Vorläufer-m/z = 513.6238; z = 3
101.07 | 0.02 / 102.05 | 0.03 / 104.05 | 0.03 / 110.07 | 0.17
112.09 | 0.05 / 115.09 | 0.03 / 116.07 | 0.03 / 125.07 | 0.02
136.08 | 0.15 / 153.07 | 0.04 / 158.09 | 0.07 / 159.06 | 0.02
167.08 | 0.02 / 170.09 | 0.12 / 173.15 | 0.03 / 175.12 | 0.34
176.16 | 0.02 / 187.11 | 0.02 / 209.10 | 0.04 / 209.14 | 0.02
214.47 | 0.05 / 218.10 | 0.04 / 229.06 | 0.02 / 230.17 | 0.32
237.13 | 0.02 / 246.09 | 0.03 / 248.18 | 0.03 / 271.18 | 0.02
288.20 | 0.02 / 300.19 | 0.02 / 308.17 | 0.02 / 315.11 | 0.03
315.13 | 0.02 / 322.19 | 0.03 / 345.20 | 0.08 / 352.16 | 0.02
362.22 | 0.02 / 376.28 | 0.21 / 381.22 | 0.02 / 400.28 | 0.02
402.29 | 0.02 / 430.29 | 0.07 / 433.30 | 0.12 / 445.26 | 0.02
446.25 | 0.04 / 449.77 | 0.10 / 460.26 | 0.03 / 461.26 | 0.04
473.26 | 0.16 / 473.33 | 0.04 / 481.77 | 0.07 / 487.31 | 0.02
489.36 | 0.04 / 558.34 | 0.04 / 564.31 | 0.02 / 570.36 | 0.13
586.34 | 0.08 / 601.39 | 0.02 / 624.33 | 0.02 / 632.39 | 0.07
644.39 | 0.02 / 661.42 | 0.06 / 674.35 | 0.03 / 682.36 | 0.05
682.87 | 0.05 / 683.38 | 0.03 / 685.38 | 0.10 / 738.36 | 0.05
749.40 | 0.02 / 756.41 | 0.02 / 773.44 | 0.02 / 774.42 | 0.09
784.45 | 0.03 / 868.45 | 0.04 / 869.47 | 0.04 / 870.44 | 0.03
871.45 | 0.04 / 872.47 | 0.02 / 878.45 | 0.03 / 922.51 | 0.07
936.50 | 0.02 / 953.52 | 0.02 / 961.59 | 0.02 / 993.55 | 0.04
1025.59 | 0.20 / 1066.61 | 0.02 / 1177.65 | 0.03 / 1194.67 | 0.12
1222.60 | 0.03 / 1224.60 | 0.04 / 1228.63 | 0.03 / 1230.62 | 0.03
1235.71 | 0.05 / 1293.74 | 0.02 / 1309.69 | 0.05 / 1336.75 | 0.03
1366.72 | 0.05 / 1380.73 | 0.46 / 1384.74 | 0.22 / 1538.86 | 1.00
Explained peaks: {"Q immonium": 101.07, "E immonium": 102.05, "R-17 immonium": 112.09, "Y immonium": 136.08, "y1-17": 158.09, "y1": 175.12, "cleaved tag": 230.17, "b1": 345.20, "a2": 445.26, "b2": 473.26, "a3": 558.34, "b3": 586.34, "y3-17": 644.39, "y3": 661.42, "b7^2+": 682.87, "b4": 749.40, "y4-17": 773.44, "b5": 878.45, "y5-17": 936.50, "y5": 953.52, "y6": 1066.61, "y7-17": 1177.65, "y7": 1194.67, "b6": 1235.71, "p": 1538.86}
Likeliest peptide: [+229.1629]-DQIYEK[+229.1629]ER - 99%
Monoisotopic mass: 1537.8506 Da
Error: -0.7 ppm
Cleavages seen: 7 of 7
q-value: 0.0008
Protein match: Envoplakin (EVPL, Q92817)
Residues: 1650-1657
Protein's organism: Homo sapiens
Order not shown by the fragments: none

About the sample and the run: Sample origin: Homo sapiens. Recorded for this sample: material: esophageal biopsy; multiplexed: Barrett's esophagus, paired adjacent normal and non-Barrett's control biopsies. Digestion protease: trypsin. Instrument: Q Exactive HF-X. Fragment m/z values are singly charged equivalents where a charge could be assigned, and as recorded otherwise.